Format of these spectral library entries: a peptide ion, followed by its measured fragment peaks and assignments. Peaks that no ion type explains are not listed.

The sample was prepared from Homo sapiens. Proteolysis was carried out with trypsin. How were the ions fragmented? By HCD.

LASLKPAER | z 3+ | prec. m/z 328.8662
(157.134 11) [a2]; (159.076 4) [internal AS]; (173.129 13) [internal SL-CO]
(175.119 27) [y1]; (185.128 6) [b2]; (201.123 3) [internal SL]
(236.630 4) [y4 2+]; (242.186 5) [internal LK]; (254.150 4) [b3-H2O]
(292.163 3) [y5-NH3 2+]; (298.139 3) [internal PAE]; (300.677 5) [y5 2+]
(375.200 6) [y3]; (400.735 4) [y7 2+]; (436.253 5) [y8 2+]
(454.242 3) [y4-H2O]; (455.225 7) [y4-NH3]; (472.251 100) [y4]
(600.346 21) [y5]; (713.431 5) [y6]
Probability: 99%

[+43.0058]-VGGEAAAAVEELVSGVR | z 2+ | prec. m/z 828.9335
(129.102 16) [internal GV-CO]; (143.081 14) [b1]; (157.097 16) [internal GV]
(175.119 37) [y1]; (200.103 19) [b2]; (214.118 15) [internal AAA]
(242.150 15) [internal AAV]; (244.093 42) [internal GGE]; (257.125 33) [b3]
(258.108 15) [internal GEA]; (315.130 55) [internal GGEA]; (331.209 26) [y3]
(386.167 91) [b4]; (418.240 31) [y4]; (457.204 83) [b5]
(517.311 21) [y5]; (528.240 60) [b6]; (599.277 25) [b7]
(630.394 22) [y6]; (759.438 31) [y7]; (769.384 16) [b9]
(888.480 53) [y8]; (987.548 75) [y9]; (1058.583 92) [y10]
(1129.621 100) [y11]; (1200.661 58) [y12]; (1271.692 31) [y13]
(1514.783 15) [y16]
Probability: 99%